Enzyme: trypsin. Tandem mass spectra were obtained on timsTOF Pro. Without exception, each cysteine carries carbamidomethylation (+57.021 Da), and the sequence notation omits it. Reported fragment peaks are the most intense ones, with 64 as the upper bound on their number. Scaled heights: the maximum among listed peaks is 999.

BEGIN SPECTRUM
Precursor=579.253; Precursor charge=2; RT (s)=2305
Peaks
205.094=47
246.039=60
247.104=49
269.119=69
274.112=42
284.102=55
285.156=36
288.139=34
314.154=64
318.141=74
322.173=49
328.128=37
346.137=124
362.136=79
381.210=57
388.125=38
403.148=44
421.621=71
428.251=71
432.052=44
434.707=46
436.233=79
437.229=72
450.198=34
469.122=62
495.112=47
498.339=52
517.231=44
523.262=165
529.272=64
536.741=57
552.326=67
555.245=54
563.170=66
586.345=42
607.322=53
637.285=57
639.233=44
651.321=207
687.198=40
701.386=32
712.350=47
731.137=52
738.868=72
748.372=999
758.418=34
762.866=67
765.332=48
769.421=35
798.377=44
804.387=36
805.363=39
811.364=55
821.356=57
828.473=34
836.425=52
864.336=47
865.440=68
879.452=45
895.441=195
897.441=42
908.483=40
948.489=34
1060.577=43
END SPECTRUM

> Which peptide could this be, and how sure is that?
  DM(+15.99)FPQSGFGR - 0.99

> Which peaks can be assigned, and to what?
346.137 [b_3-CH4SO] | 436.233 [y_4] | 523.262 [y_5] | 651.321 [y_6] | 748.372 [y_7] | 895.441 [y_8]

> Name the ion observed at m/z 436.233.
For m/z 436.233, the assignment is y_4: the last 4 residues (GFGR), charge 1+.

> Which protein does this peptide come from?
Extracellular matrix protein 1 isoform X1 (ecm1b, A0A6P6R2S9, Carassius auratus), residues 150 to 159; number of other genes with the same peptide: 1.